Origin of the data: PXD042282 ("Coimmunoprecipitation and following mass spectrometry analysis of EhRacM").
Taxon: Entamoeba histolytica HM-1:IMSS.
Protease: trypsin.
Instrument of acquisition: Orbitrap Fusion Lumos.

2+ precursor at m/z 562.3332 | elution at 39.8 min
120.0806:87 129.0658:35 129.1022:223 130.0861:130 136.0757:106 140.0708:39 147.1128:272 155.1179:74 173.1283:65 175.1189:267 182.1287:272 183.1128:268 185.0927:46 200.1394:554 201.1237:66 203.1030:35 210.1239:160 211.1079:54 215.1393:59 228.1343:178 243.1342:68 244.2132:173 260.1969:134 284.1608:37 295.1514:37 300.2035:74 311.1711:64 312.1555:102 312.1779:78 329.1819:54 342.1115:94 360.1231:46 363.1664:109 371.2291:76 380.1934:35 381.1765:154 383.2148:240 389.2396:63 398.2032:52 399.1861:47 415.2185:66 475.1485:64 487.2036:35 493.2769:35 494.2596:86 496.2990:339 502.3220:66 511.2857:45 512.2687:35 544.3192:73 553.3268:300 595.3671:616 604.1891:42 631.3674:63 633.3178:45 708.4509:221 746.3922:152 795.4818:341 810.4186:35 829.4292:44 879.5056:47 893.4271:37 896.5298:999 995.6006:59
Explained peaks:
- 175.1189: y1
- 312.1779: y2
- 383.2148: y3
- 496.2990: y4
- 595.3671: y5
- 708.4509: y6
- 795.4818: y7
- 896.5298: y8
- 995.6006: y9
- 228.1343: b2
- 329.1819: b3
- 295.1514: y2-NH3
- 389.2396: y7-H2O++
- 879.5056: y8-NH3
- 210.1239: b2-H2O
- 211.1079: b2-NH3
- 311.1711: b3-H2O
- 312.1555: b3-NH3
- 398.2032: b4-H2O
- 399.1861: b4-NH3
- 511.2857: b5-H2O
- 512.2687: b5-NH3
- 200.1394: a2
- 553.3268: precursor-H2O++
- 173.1283: int. VT-CO
- 183.1128: int. VT-H2O
- 201.1237: int. VT
Peptide: QVTSIVIAHR
Chance of being right: 0.99
Formula: C49H86N16O14
Calculated mass: 1122.6509 Da
Mass error: +0.8 ppm
Matched intensity: 62%
Backbone bonds with an ion: 9 of 9
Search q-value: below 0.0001
Neutral mass: 1122.652 Da
Residues whose order the peaks leave open: none